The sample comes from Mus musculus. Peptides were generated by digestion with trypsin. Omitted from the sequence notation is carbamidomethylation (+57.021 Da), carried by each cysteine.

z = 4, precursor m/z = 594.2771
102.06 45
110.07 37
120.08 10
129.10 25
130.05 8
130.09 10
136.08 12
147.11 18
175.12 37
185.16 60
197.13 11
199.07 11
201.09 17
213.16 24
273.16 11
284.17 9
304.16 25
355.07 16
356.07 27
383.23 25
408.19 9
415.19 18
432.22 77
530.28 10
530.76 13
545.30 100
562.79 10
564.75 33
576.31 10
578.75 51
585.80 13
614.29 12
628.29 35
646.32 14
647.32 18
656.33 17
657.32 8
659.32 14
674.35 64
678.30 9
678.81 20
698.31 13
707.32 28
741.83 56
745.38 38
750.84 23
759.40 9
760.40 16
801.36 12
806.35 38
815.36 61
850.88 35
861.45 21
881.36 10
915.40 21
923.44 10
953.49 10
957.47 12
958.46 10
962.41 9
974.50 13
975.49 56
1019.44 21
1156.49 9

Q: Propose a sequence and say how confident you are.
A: GRQTSESSEGHVTGSEAELQER
Reliability: 99%

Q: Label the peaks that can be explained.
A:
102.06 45 immonium E
110.07 37 immonium H
120.08 10 n/a
129.10 25 n/a
130.05 8 n/a
130.09 10 n/a
136.08 12 n/a
147.11 18 n/a
175.12 37 y1
185.16 60 n/a
197.13 11 n/a
199.07 11 n/a
201.09 17 internal EA
213.16 24 n/a
273.16 11 y4^2
284.17 9 n/a
304.16 25 y2
355.07 16 n/a
356.07 27 n/a
383.23 25 n/a
408.19 9 b8-H2O^2
415.19 18 y3-NH3
432.22 77 y3
530.28 10 b5
530.76 13 n/a
545.30 100 y4
562.79 10 n/a
564.75 33 n/a
576.31 10 n/a
578.75 51 b11^2
585.80 13 n/a
614.29 12 n/a
628.29 35 b12^2
646.32 14 n/a
647.32 18 n/a
656.33 17 y5-H2O
657.32 8 y5-NH3
659.32 14 b6
674.35 64 y5
678.30 9 y19^3
678.81 20 b13^2
698.31 13 b14-H2O^2
707.32 28 b14^2
741.83 56 b15-H2O^2
745.38 38 y6
750.84 23 b15^2
759.40 9 n/a
760.40 16 n/a
801.36 12 n/a
806.35 38 b16-H2O^2
815.36 61 b16^2
850.88 35 b17^2
861.45 21 n/a
881.36 10 n/a
915.40 21 b18^2
923.44 10 n/a
953.49 10 n/a
957.47 12 n/a
958.46 10 n/a
962.41 9 b9
974.50 13 n/a
975.49 56 n/a
1019.44 21 b10
1156.49 9 b11

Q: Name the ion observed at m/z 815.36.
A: m/z 815.36 is due to b16^2, that is, the first 16 residues (GRQTSESSEGHVTGSE), charge 2+.